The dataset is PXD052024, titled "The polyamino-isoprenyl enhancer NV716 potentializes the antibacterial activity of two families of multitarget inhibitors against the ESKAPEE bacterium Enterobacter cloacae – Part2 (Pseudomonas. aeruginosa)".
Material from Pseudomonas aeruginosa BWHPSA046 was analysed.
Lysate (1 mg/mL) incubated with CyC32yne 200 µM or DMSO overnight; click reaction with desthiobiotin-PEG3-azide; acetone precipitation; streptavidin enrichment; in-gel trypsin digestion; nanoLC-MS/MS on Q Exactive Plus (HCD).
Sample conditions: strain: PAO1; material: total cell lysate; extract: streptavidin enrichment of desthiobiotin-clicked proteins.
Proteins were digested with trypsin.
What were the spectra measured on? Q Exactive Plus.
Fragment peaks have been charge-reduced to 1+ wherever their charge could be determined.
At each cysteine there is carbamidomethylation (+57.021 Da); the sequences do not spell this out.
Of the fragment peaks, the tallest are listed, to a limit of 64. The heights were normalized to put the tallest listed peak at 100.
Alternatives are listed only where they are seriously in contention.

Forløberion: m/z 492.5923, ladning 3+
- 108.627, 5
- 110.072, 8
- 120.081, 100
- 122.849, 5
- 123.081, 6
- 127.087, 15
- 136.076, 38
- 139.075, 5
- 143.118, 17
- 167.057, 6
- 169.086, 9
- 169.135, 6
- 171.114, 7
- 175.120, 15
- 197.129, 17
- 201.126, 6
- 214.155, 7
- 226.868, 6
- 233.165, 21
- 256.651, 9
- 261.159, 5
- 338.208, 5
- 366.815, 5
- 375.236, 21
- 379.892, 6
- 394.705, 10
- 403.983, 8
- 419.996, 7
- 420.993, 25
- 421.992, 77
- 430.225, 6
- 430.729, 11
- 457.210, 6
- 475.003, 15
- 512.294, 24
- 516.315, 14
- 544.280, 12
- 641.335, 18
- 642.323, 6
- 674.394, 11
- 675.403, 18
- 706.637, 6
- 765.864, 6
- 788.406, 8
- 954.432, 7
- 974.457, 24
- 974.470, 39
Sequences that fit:
#1 QLFLDAFEHSLR | very strong, 99%
Elemental formula: C68H102N18O19
Theoretical neutral mass: 1474.7569 Da
Intensity explained: 45%
Neutral mass: 1474.755 Da
Residues whose order the peaks leave open: Q1-F3, S10-L11
Ion assignments:
- 108.627, 5 ?
- 110.072, 8 immonium H
- 120.081, 100 immonium F
- 122.849, 5 ?
- 123.081, 6 ?
- 127.087, 15 ?
- 136.076, 38 ?
- 139.075, 5 ?
- 143.118, 17 ?
- 167.057, 6 ?
- 169.086, 9 ?
- 169.135, 6 ?
- 171.114, 7 ?
- 175.120, 15 y1
- 197.129, 17 ?
- 201.126, 6 int(SL)
- 214.155, 7 a2
- 226.868, 6 ?
- 233.165, 21 int(LF-CO)
- 256.651, 9 y4++
- 261.159, 5 int(LF)
- 338.208, 5 ?
- 366.815, 5 ?
- 375.236, 21 y3
- 379.892, 6 ?
- 394.705, 10 y6++
- 403.983, 8 ?
- 419.996, 7 ?
- 420.993, 25 ?
- 421.992, 77 ?
- 430.225, 6 y7++
- 430.729, 11 ?
- 457.210, 6 ?
- 475.003, 15 ?
- 512.294, 24 y4
- 516.315, 14 ?
- 544.280, 12 y9++
- 641.335, 18 y5
- 642.323, 6 b11-H2O++
- 674.394, 11 ?
- 675.403, 18 ?
- 706.637, 6 ?
- 765.864, 6 ?
- 788.406, 8 y6
- 954.432, 7 ?
- 974.457, 24 ?
- 974.470, 39 y8